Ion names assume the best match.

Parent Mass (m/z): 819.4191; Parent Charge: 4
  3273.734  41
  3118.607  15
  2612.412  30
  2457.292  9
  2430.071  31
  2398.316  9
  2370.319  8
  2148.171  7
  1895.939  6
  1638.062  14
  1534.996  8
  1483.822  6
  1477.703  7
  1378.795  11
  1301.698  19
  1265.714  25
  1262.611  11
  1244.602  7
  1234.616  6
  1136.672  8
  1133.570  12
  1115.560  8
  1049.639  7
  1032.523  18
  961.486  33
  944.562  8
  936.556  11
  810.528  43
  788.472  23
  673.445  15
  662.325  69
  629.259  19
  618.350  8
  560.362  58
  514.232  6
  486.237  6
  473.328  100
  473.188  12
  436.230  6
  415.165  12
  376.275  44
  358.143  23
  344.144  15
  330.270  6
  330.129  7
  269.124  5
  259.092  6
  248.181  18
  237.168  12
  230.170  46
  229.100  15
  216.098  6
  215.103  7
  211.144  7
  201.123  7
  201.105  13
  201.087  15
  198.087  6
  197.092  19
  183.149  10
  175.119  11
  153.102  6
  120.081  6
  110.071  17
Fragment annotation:
| m/z | ion |
|---|---|
| 473.328 | y2 |
| 560.362 | y3 |
| 230.170 | intact tag |
| 376.275 | y1 |
| 961.486 | b6 |
| 788.472 | y5 |
| 358.143 | internal-PME |
| 197.092 | b2-H2O |
| 1301.698 | y10 |
| 629.259 | internal-PMEGVD |
| 1032.523 | b7 |
| 673.445 | y4 |
| 344.144 | b3 |
| 473.188 | b4 |
| 1133.570 | b8 |
| 415.165 | internal-PMEG |
| 237.168 | y2²⁺ |
| 1262.611 | b9 |
| 1115.560 | b8-H2O |
| 618.350 | internal-EMK[TMT6plex] |
| 944.562 | y7 |
| 330.129 | internal-AEE |
| 1477.703 | b12 |
| 215.103 | b2 |
| 1244.602 | b9-H2O |
| 216.098 | internal-SGA |
| 514.232 | internal-PMEGV |
| 1234.616 | a9 |
| 198.087 | internal-SGA-H2O |
Match: [Acetyl]-TAEEMK[TMT6plex]ATESGAQSAPLPMEGVDISPK[TMT6plex] (0.99)
Modified residues: acetylation on the N-terminus, a TMT 6/10/11-plex tag on K6 and a TMT 6/10/11-plex tag on K27; Molecular formula: C134[13C]8H234N32[15N]2O49S2; Calculated monoisotopic mass: 3273.6514 Da; Error: -1.3 ppm; Matched intensity: 53%; Backbone bonds with an ion: 15 of 26; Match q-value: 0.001; Protein match: Peptidyl-prolyl cis-trans isomerase FKBP4 (FKBP4, Q02790); Measured neutral mass: 3273.647 Da; Residues the ladder does not order: T1-A2, M5-K6, S10-A12, Q13-L17, P18-E20, G21-V22

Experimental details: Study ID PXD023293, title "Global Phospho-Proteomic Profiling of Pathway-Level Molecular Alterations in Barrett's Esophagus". Species of origin: Homo sapiens. The sample: material: esophageal biopsy; multiplexed: Barrett's esophagus, paired adjacent normal and non-Barrett's control biopsies. The peptides result from digestion with trypsin. What were the spectra measured on? Q Exactive HF-X. Multiply charged fragments may be listed at their singly charged m/z, since the data were charge-deconvoluted.